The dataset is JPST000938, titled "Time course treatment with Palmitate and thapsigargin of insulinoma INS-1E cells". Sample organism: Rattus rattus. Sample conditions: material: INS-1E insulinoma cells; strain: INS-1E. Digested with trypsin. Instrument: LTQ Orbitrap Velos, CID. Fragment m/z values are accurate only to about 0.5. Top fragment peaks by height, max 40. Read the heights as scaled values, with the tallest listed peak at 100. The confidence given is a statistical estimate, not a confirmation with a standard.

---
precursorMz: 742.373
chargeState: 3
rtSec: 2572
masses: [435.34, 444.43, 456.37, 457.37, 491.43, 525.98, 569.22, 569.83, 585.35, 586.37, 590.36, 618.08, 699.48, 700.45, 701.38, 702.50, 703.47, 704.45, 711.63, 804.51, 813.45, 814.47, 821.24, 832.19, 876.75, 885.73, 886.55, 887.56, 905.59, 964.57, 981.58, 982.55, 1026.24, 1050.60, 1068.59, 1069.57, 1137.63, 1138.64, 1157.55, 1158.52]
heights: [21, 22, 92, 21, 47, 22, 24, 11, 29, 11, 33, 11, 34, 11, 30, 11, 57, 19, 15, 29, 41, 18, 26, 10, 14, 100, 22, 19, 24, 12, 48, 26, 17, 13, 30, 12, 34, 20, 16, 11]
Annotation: 456.37 [y4]; 585.35 [y5 +E]; 699.48 [y6 +N]; 813.45 [y7 +N]; 1157.55 [y10 +C(cam)P(ox)A]; 711.63 [y12++ +TY]; 491.43 [b2 +(itraq8)-GE]; 590.36 [b3 +V]; 703.47 [b4 +I]; 804.51 [b5 +T]; 905.59 [b6 +T]; 1068.59 [b7 +Y]; 821.24 [b12++]; 885.73 [b13++ +E]; 1026.24 [b16++ +PIA]; 1050.60 [b7-H2O]; 981.58 [b15-H2O++]; 457.37 [y4 13C]; 586.37 [y5 13C]; 700.45 [y6 13C]; 704.45 [b4 13C]; 814.47 [y7 13C]; 1069.57 [b7 13C]; 1158.52 [y10 13C]
Match: (itraq8)-GEVITTYC(cam)P(ox)ANNEPIAR, probability 70%
Precursor neutral mass: 2224.097 Da